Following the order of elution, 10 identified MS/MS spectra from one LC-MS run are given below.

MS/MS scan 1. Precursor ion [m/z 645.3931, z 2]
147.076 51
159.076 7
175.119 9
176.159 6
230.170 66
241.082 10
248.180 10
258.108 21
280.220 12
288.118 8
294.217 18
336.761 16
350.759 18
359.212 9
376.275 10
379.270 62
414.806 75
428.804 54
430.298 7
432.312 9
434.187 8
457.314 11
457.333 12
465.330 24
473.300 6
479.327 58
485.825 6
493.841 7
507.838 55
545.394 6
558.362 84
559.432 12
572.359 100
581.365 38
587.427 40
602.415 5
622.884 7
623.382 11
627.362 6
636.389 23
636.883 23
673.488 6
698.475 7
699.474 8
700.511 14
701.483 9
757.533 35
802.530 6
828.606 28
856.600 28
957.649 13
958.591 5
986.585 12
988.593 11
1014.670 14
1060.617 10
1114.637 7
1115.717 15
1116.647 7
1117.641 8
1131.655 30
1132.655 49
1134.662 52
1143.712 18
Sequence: (tmt)-K(tmt)LGVTGEQ
Match probability: 0.99
Formula: C51[13C]8H102N12[15N]2O17; Calculated mass: 1288.7756 Da; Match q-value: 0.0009; Stretches of unproven order: none
Assigned peaks: {"y_1": 147.076, "y_4": 434.187, "b_1": 587.427, "b_2": 700.511, "b_3": 757.533, "b_4": 856.600, "b_4(2+)": 428.804, "b_5": 957.649, "b_5(2+)": 479.327, "b_6": 1014.670, "b_6(2+)": 507.838, "b_7": 1143.712, "b_7(2+)": 572.359, "y_2-H2O": 258.108, "a_1": 559.432, "a_4": 828.606, "a_7": 1115.717, "precursor-H2O(2+)": 636.389, "precursor-NH3(2+)": 636.883, "internal TG": 159.076, "internal TGE": 288.118, "tag ion": 230.170}

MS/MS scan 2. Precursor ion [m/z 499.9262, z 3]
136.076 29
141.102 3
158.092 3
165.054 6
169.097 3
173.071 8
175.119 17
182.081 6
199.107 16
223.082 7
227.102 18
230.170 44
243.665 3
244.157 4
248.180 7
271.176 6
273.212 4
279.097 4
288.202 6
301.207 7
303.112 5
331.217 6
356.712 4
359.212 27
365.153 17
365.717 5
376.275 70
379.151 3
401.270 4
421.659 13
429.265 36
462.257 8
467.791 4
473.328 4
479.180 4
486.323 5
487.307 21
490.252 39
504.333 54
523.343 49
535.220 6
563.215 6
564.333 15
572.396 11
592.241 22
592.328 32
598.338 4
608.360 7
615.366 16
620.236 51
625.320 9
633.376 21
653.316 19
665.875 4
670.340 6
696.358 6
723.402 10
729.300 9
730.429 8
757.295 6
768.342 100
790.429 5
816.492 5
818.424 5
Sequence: (tmt)-EMYDPEQK(tmt)
Match probability: 0.99
Formula: C60[13C]8H106N12[15N]2O21S; Calculated mass: 1496.7587 Da; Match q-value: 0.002; Stretches of unproven order: none
Assigned peaks: {"y_1": 376.275, "y_2": 504.333, "y_3": 633.376, "y_4": 730.429, "y_4(2+)": 365.717, "b_1": 359.212, "b_2": 490.252, "b_3": 653.316, "b_4": 768.342, "y_2-H2O": 486.323, "y_2-NH3": 487.307, "y_2-NH3(2+)": 244.157, "y_3-H2O": 615.366, "y_4-H2O(2+)": 356.712, "a_1": 331.217, "a_2": 462.257, "a_3": 625.320, "internal PE-CO": 199.107, "internal PE": 227.102, "internal YD": 279.097, "imm. Y": 136.076, "tag ion": 230.170}

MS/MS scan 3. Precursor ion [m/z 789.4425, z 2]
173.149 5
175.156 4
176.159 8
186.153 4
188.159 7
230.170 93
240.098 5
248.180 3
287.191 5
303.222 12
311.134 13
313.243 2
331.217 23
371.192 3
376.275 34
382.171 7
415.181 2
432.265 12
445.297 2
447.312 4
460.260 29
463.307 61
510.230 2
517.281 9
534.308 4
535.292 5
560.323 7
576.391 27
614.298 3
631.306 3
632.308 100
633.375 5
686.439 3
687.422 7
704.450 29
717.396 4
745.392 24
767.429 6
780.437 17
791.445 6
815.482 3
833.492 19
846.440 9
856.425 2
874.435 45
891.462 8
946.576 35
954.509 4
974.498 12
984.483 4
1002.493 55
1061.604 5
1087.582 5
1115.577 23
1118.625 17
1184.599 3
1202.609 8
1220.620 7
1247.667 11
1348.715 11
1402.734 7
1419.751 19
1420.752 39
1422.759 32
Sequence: (tmt)-TEGDLEQISK(tmt)
Match probability: 0.99
Formula: C62[13C]8H118N14[15N]2O24; Calculated mass: 1576.8714 Da; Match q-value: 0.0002; Stretches of unproven order: none
Assigned peaks: {"y_1": 376.275, "y_2": 463.307, "y_3": 576.391, "y_4": 704.450, "y_5": 833.492, "y_6": 946.576, "y_7": 1061.604, "y_8": 1118.625, "y_9": 1247.667, "b_1": 331.217, "b_2": 460.260, "b_3": 517.281, "b_4": 632.308, "b_5": 745.392, "b_6": 874.435, "b_7": 1002.493, "b_8": 1115.577, "b_9": 1202.609, "y_2-H2O": 445.297, "y_4-H2O": 686.439, "y_4-NH3": 687.422, "y_5-H2O": 815.482, "b_4-H2O": 614.298, "b_6-H2O": 856.425, "b_7-H2O": 984.483, "b_9-H2O": 1184.599, "a_1": 303.222, "a_2": 432.265, "a_5": 717.396, "a_6": 846.440, "a_7": 974.498, "a_8": 1087.582, "precursor-H2O(2+)": 780.437, "internal LEQ": 371.192, "internal EGDL": 415.181, "tag ion": 230.170}

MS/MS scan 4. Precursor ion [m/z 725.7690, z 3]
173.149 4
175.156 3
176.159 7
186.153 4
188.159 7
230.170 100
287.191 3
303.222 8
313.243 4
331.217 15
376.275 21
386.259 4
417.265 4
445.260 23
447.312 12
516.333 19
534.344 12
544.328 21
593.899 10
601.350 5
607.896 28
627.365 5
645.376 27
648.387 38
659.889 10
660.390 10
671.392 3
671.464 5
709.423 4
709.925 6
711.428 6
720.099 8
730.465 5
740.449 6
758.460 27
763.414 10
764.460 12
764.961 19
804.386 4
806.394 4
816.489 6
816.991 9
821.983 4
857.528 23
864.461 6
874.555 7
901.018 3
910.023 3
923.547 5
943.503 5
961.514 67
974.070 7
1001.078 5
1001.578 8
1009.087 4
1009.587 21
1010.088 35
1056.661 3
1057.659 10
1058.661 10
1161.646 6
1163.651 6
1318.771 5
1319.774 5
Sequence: (tmt)-TNVTLVK(tmt)PTDNSAK(tmt)
Match probability: 0.99
Formula: C87[13C]12H170N21[15N]3O29; Calculated mass: 2174.2879 Da; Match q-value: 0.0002; Stretches of unproven order: none
Assigned peaks: {"y_1": 376.275, "y_2": 447.312, "y_3": 534.344, "y_4": 648.387, "y_5": 763.414, "y_6": 864.461, "y_7": 961.514, "y_8": 1318.771, "y_8(2+)": 659.889, "y_9(2+)": 709.423, "y_11(2+)": 816.489, "b_1": 331.217, "b_2": 445.260, "b_3": 544.328, "b_4": 645.376, "b_5": 758.460, "b_6": 857.528, "b_7(2+)": 607.896, "b_10(2+)": 764.460, "y_7-H2O": 943.503, "b_4-H2O": 627.365, "b_5-H2O": 740.449, "a_1": 303.222, "a_2": 417.265, "a_3": 516.333, "a_5": 730.465, "precursor-NH3(3+)": 720.099, "internal K(tmt)PTD": 671.392, "internal TLVK(tmt)": 671.464, "tag ion": 230.170, "y_8(2+) 13C": 660.390, "y_9(2+) 13C": 709.925, "b_10(2+) 13C": 764.961, "y_11(2+) 13C": 816.991, "y_8 13C": 1319.774}

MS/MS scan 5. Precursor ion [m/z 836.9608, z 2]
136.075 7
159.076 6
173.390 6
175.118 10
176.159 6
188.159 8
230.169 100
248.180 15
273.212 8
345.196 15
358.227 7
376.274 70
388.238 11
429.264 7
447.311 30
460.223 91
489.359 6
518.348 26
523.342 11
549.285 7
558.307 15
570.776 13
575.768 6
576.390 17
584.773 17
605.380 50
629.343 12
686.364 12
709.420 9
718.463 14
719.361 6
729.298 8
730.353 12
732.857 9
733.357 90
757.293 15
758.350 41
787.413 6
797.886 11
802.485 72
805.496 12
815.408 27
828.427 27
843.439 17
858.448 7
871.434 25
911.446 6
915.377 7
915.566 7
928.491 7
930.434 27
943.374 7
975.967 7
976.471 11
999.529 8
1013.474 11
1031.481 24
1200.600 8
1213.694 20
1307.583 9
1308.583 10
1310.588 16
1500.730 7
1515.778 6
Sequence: (tmt)-DDPSNIPESIK(tmt)
Match probability: 0.99
Formula: C67[13C]8H123N15[15N]2O25; Calculated mass: 1671.9085 Da; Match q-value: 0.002; Stretches of unproven order: P3-N5, P7-E8
Assigned peaks: {"y_1": 376.274, "y_2": 489.359, "y_3": 576.390, "y_5": 802.485, "y_6": 915.566, "y_9": 1213.694, "b_1": 345.196, "b_2": 460.223, "b_5": 758.350, "b_6": 871.434, "a_5": 730.353, "a_6": 843.439, "tag ion": 230.169}

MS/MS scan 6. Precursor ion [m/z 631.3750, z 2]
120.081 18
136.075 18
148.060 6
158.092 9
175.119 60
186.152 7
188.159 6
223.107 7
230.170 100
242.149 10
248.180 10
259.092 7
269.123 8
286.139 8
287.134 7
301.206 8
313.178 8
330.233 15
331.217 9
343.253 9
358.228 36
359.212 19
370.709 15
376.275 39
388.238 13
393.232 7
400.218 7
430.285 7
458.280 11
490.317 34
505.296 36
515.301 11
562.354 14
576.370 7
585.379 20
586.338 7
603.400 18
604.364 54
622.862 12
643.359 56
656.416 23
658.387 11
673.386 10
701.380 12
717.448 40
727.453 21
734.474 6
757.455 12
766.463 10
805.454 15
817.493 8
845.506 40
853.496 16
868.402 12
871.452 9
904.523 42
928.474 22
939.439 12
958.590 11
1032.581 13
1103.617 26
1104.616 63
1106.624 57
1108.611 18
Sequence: (tmt)-QFVLQLER
Match probability: 0.99
Formula: C55[13C]4H97N14[15N]O15; Calculated mass: 1260.7393 Da; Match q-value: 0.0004; Stretches of unproven order: none
Assigned peaks: {"y_1": 175.119, "y_5": 658.387, "y_6": 757.455, "y_7": 904.523, "b_1": 358.228, "b_2": 505.296, "b_3": 604.364, "b_4": 717.448, "b_5": 845.506, "b_6": 958.590, "y_1-NH3": 158.092, "y_2-NH3": 287.134, "y_3-NH3": 400.218, "a_1": 330.233, "a_3": 576.370, "precursor-NH3(2+)": 622.862, "imm. F": 120.081, "tag ion": 230.170}

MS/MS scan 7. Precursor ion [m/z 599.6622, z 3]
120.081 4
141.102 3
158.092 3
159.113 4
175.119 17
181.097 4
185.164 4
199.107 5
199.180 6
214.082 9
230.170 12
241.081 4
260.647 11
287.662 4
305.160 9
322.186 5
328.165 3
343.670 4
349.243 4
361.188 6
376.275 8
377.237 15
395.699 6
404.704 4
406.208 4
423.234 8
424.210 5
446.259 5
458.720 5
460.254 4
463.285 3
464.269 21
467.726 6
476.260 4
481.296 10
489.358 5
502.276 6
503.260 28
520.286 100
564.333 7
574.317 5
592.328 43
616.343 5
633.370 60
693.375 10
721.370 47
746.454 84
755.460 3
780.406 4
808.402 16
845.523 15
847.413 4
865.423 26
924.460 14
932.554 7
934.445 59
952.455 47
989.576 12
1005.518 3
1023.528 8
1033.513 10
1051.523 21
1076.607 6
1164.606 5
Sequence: (tmt)-FSQESGSVILPTFR
Match probability: 0.99
Formula: C79[13C]4H130N19[15N]O24; Calculated mass: 1795.9671 Da; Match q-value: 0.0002; Stretches of unproven order: none
Assigned peaks: {"y_1": 175.119, "y_2": 322.186, "y_3": 423.234, "y_4": 520.286, "y_4(2+)": 260.647, "y_5": 633.370, "y_6": 746.454, "y_7": 845.523, "y_8": 932.554, "y_9": 989.576, "y_10": 1076.607, "b_1": 377.237, "b_2": 464.269, "b_3": 592.328, "b_4": 721.370, "b_5": 808.402, "b_6": 865.423, "b_7": 952.455, "b_8": 1051.523, "b_9": 1164.606, "y_1-NH3": 158.092, "y_2-NH3": 305.160, "y_3-NH3": 406.208, "y_4-H2O": 502.276, "y_4-NH3": 503.260, "y_5-NH3": 616.343, "b_2-H2O": 446.259, "b_3-H2O": 574.317, "b_6-H2O": 847.413, "b_7-H2O": 934.445, "b_8-H2O": 1033.513, "a_1": 349.243, "a_3": 564.333, "a_4": 693.375, "a_5": 780.406, "a_7": 924.460, "a_8": 1023.528, "internal PT-H2O": 181.097, "internal PT": 199.107, "imm. F": 120.081, "tag ion": 230.170}

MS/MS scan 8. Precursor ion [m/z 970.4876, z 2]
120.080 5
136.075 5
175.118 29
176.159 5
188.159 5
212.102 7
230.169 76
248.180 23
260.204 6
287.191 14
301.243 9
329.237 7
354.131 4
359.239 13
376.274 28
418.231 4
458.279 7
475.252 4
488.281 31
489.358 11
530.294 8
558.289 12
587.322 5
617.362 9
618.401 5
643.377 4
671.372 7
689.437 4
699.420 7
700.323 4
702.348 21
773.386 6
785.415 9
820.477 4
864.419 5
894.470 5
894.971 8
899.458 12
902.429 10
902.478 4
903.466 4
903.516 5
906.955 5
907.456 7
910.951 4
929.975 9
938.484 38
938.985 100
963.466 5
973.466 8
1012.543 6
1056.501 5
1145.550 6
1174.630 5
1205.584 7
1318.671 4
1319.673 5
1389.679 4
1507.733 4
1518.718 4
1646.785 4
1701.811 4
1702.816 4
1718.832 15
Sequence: (tmt)-GMGM(ox)INNLFNDEAIR
Match probability: 0.90
Formula: C79[13C]4H135N22[15N]O26S2; Calculated mass: 1938.9495 Da; Stretches of unproven order: N6-L8, F9-D11, A13-I14
Assigned peaks: {"y_1": 175.118, "y_3": 359.239, "y_4": 488.281, "y_7": 864.419, "y_10": 1205.584, "y_11": 1318.671, "b_1": 287.191, "b_2": 418.231, "b_3": 475.252, "y_6-NH3": 700.323, "b_4-CH4SO": 558.289, "b_5-CH4SO": 671.372, "b_6-CH4SO": 785.415, "b_7-CH4SO": 899.458, "b_8-CH4SO": 1012.543, "precursor-CH4SO(2+)": 938.484, "imm. F": 120.080, "tag ion": 230.169, "y_11 13C": 1319.673}

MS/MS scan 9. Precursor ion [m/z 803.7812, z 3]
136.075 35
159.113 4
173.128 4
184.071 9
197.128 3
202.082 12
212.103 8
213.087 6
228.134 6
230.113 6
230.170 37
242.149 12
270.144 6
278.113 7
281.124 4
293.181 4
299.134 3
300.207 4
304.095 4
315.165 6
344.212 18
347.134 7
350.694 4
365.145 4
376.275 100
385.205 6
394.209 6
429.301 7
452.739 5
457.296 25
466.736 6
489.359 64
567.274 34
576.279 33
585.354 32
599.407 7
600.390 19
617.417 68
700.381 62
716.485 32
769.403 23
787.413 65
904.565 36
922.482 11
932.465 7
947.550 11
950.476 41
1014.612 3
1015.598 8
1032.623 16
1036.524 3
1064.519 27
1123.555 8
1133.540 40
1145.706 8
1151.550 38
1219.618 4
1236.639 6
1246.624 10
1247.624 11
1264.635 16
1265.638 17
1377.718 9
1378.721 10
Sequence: (tmt)-NIQDSYNSLLQTSVQIK(tmt)
Match probability: 0.99
Formula: C100[13C]8H179N25[15N]2O34; Calculated mass: 2408.3317 Da; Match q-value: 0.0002; Stretches of unproven order: T12-S13
Assigned peaks: {"y_1": 376.275, "y_2": 489.359, "y_3": 617.417, "y_4": 716.485, "y_6": 904.565, "y_7": 1032.623, "y_8": 1145.706, "b_1": 344.212, "b_2": 457.296, "b_3": 585.354, "b_4": 700.381, "b_5": 787.413, "b_6": 950.476, "b_7": 1064.519, "b_8": 1151.550, "b_9": 1264.635, "b_10": 1377.718, "y_3-H2O": 599.407, "y_3-NH3": 600.390, "y_7-H2O": 1014.612, "y_7-NH3": 1015.598, "b_5-H2O": 769.403, "b_6-H2O": 932.465, "b_8-H2O": 1133.540, "b_9-H2O": 1246.624, "a_2": 429.301, "a_6": 922.482, "a_7": 1036.524, "a_8": 1123.555, "a_9": 1236.639, "internal NS-H2O": 184.071, "internal NS": 202.082, "internal QT-H2O": 212.103, "internal VQ": 228.134, "internal QT": 230.113, "internal IQ": 242.149, "internal YN": 278.113, "internal NSL": 315.165, "internal SYN-H2O": 347.134, "internal SYN": 365.145, "imm. Y": 136.075, "tag ion": 230.170, "b_9-H2O 13C": 1247.624, "b_9 13C": 1265.638, "b_10 13C": 1378.721}

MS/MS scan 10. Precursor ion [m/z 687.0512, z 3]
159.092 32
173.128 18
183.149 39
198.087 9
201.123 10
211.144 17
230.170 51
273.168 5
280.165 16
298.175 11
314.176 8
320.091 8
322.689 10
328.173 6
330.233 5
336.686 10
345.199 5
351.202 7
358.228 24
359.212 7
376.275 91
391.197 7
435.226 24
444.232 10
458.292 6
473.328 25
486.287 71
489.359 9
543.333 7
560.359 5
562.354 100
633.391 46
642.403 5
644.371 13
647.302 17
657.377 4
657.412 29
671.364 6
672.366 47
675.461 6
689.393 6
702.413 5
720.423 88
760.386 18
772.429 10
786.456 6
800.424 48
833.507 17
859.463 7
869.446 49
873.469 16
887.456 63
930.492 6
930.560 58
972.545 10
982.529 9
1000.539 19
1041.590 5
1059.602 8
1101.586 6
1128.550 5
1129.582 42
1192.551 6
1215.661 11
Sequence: (tmt)-QQWQSIEPLSAWK(tmt)
Match probability: 0.99
Formula: C90[13C]8H149N21[15N]2O25; Calculated mass: 2058.1304 Da; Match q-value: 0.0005; Stretches of unproven order: none
Assigned peaks: {"y_1": 376.275, "y_2": 562.354, "y_3": 633.391, "y_4": 720.423, "y_5": 833.507, "y_6": 930.560, "y_7": 1059.602, "b_1": 358.228, "b_2": 486.287, "b_3": 672.366, "b_4": 800.424, "b_5": 887.456, "b_6": 1000.539, "b_7": 1129.582, "y_2-NH3(2+)": 273.168, "y_4-H2O": 702.413, "y_7-H2O": 1041.590, "b_5-H2O": 869.446, "b_6-H2O": 982.529, "a_1": 330.233, "a_2": 458.292, "a_3": 644.371, "a_4": 772.429, "a_5": 859.463, "a_6": 972.545, "a_7": 1101.586, "internal SI-CO": 173.128, "internal PL-CO": 183.149, "internal SI": 201.123, "internal PL": 211.144, "internal PLS-H2O": 280.165, "internal PLS": 298.175, "imm. W": 159.092, "tag ion": 230.170}
Likely co-fragmented peptide: (tmt)-GMNDLLGM(ox)DLVPSPK(tmt), 3+, precursor 687.71. Ions: y_2 473.328, y_3 560.359, b_4 647.302, y_4 657.412, b_5 760.386, b_6 873.469, b_7 930.492, b_9 1192.551

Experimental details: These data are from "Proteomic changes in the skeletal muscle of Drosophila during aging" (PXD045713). The sample was obtained from Drosophila melanogaster. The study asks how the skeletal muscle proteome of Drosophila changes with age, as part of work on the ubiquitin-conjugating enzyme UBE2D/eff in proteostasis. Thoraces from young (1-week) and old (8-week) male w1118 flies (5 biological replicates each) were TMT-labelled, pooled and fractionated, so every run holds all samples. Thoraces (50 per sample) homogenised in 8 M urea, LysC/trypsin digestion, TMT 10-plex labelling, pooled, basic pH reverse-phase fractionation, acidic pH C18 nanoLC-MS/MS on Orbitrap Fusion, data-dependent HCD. Experimental condition: run type: fraction series; strain: w1118; material: thorax (skeletal muscle), male; mixed conditions: age 1 week and 8 weeks; fraction: 2. Cleaved with trypsin. Instrument and fragmentation method: Orbitrap Fusion, HCD.